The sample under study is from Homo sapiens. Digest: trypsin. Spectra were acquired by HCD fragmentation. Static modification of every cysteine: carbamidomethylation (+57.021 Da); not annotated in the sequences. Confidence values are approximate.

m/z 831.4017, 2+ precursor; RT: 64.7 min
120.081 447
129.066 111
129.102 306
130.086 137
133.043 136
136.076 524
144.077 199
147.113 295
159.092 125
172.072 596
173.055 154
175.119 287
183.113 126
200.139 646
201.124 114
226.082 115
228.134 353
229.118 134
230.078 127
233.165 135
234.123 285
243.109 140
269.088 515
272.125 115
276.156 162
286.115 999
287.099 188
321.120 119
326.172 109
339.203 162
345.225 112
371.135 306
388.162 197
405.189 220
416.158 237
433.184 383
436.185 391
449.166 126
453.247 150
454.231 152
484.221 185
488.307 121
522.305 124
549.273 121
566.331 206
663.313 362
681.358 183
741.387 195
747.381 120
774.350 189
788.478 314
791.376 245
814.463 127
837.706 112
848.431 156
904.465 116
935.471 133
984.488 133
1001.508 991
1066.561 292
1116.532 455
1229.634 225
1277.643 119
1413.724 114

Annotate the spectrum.
y1 +K at 147.11, y2 +E at 276.16, y3 +C at 436.19, y4 +L at 549.27, y5 +N at 663.31, y6 +Q at 791.38, y7 +L at 904.47, y8 +P at 1001.51, y9 +D at 1116.53, y10 +I at 1229.63, b1 +(carb)-Q at 172.07, b2 +N at 286.12, b3 +F at 433.18, y1-H2O at 129.10, y1-NH3 at 130.09, y6-NH3 at 774.35, y8-NH3 at 984.49, b2-NH3 at 269.09, b3-NH3 at 416.16, a1 at 144.08, a3 at 405.19, internal NL-CO at 200.14, internal ID-CO at 201.12, internal NL at 228.13, internal ID at 229.12, internal QN at 243.11, internal IDP at 326.17, internal PLQ at 339.20, internal NLC at 388.16, internal PLQN at 453.25, internal DPLQ at 454.23, internal PLQNL at 566.33, imm. F at 120.08, imm. C(cam) at 133.04

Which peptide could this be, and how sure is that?
(carb)-QNFIDPLQNLCEK, probability 99%

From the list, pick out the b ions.
b1, b2 and b3.